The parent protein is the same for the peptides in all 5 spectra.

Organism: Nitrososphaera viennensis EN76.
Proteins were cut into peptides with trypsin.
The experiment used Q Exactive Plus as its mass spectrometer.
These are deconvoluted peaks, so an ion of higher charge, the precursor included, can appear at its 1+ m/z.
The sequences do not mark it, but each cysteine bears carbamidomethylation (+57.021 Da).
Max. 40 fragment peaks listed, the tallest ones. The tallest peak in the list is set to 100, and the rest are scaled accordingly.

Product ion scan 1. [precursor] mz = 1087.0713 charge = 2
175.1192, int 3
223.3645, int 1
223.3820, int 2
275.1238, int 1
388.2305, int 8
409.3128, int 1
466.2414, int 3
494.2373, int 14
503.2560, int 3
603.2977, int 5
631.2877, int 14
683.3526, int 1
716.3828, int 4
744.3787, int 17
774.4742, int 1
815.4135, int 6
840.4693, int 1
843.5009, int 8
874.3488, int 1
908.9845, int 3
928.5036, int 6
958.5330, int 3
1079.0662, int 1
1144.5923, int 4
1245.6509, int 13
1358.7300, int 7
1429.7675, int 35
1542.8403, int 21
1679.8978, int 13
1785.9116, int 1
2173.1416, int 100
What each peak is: y1 +R = 175.12, y3 +VN = 388.23, y4 +D = 503.26, y7 +IVK = 843.50, y8 +D = 958.53, y10 +AD = 1144.59, y11 +T = 1245.65, y12 +I = 1358.73, y13 +A = 1429.77, y14 +I = 1542.84, y15 +H = 1679.90, y15++ = 840.47, y16++ +H = 908.98, b5 = 494.24, b6 +H = 631.29, b7 +I = 744.38, b8 +A = 815.41, b9 +I = 928.50, b17 = 1785.91, a5 = 466.24, a6 = 603.30, a7 = 716.38, precursor = 2173.14, int(HH) = 275.12
Putative peptide: GEGIHHIAITADDIVKDVNR
Chance of being right: 99%

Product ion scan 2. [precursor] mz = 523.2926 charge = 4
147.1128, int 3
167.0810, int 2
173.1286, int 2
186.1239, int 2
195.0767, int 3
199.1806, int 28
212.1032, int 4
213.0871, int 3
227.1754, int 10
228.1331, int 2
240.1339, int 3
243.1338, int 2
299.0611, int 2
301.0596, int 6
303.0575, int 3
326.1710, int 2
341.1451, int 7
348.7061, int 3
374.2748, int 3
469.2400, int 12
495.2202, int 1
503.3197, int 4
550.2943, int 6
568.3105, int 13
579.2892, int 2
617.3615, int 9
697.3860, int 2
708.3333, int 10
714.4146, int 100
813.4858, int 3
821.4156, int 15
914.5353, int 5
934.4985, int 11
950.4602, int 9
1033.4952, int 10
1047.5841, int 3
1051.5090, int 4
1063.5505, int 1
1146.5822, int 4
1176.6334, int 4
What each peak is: y1 +K = 147.11, y3 +KV = 374.27, y4 +E = 503.32, y5 +N = 617.36, y6 +P = 714.41, y7 +V = 813.49, y8 +T = 914.54, b2 +IL = 227.18, b8 = 934.50, b9 +I = 1047.58, b10 +E = 1176.63, y6-NH3 = 697.39, y6-H2O++ = 348.71, a2 = 199.18, int(PN) = 212.10, int(LN) = 228.13, int(LE) = 243.13, int(PNE) = 341.15, int(PNEK) = 469.24, int(DHLE) = 495.22, int(PNEKV) = 568.31
Putative peptide: ILNVDHLEIETVPNEKVK
Chance of being right: 99%

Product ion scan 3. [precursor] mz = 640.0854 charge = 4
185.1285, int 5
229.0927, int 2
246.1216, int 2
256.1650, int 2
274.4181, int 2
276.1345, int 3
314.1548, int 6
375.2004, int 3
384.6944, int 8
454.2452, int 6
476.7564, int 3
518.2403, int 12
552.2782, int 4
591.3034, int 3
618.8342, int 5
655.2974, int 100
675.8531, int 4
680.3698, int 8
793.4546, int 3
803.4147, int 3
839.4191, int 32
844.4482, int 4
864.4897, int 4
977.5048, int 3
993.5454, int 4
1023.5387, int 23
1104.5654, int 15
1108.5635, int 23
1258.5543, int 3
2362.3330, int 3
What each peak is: y4 = 552.28, y5 +K = 680.37, y6 +L = 793.45, y7 +A = 864.49, y8 +E = 993.55, y9 +D = 1108.56, y14++ = 803.41, b4 = 518.24, b5 +H = 655.30, b6++ +I = 384.69, b7 +A = 839.42, b8++ +I = 476.76, b9 +A = 1023.54, b11++ +VN = 618.83, b12++ +N = 675.85, b5-CH4SO = 591.30, int(IA) = 185.13, int(NN) = 229.09, int(AIA) = 256.17
Putative peptide: M(ox)RVDHIAIAVNNVDEALKNYQK
Chance of being right: 99%

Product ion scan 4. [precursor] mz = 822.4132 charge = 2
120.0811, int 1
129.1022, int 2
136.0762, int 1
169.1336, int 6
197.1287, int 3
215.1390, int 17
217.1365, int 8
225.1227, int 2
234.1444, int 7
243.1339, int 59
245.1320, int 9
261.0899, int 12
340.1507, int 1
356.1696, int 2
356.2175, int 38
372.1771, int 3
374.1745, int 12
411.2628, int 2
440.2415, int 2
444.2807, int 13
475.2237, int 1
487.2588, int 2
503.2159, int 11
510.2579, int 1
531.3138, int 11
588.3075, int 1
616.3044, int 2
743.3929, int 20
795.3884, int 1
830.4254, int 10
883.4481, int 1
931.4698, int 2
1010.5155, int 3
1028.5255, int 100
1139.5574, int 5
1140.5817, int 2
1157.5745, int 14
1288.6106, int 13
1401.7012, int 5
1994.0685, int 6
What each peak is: y2 +SK = 234.14, y4 +PI = 444.28, y5 +S = 531.31, y7 +PD = 743.39, y8 +S = 830.43, y9 +T = 931.47, y10 +P = 1028.53, y11 +E = 1157.57, y12 +M = 1288.61, y13 +L = 1401.70, b2 +IE = 243.13, b3 +L = 356.22, b4 +M = 487.26, b5 +E = 616.30, y1-H2O = 129.10, y10-H2O = 1010.52, y11-H2O = 1139.56, b2-H2O = 225.12, a2 = 215.14, a5 = 588.31, int(LM-CO) = 217.14, int(LM) = 245.13, int(ME) = 261.09, int(ELM) = 374.17, int(ELME) = 503.22, int(PDSPI) = 510.26
Putative peptide: IELMEPTSPDSPISK
Chance of being right: 99%

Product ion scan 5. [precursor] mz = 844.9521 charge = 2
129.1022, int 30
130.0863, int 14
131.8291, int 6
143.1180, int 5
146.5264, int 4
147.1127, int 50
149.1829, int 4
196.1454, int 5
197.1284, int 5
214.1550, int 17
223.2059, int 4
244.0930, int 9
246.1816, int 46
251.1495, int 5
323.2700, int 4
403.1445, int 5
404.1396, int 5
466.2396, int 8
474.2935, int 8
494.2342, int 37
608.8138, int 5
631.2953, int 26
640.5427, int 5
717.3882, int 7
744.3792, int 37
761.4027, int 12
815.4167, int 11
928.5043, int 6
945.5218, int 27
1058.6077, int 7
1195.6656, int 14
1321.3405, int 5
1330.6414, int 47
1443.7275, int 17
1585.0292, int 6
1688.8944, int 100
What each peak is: y1 +K = 147.11, y2 +V = 246.18, y4 +DI = 474.29, y7 +TAD = 761.40, y9 +AI = 945.52, y10 +I = 1058.61, y11 +H = 1195.67, b3 +GEG = 244.09, b5 +IH = 494.23, b6 +H = 631.30, b7 +I = 744.38, b8 +A = 815.42, b9 +I = 928.50, b13 = 1330.64, b14 +I = 1443.73, y1-H2O = 129.10, y1-NH3 = 130.09, a5 = 466.24, precursor = 1688.89, int(IH) = 251.15, int(TADD) = 403.14
Putative peptide: GEGIHHIAITADDIVK
Chance of being right: 99%

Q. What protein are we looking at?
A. Methylmalonyl-CoA epimerase (NVIE_028610, A0A060HPR9).

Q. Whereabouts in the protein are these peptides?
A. MRVDHIAIAVNNVDEALKNYQK (1-22), ILNVDHLEIETVPNEKVK (23-40), IELMEPTSPDSPISK (51-65), GEGIHHIAITADDIVK (71-86), GEGIHHIAITADDIVKDVNR (71-90).

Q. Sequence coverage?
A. Coverage 54% (75/138 residues).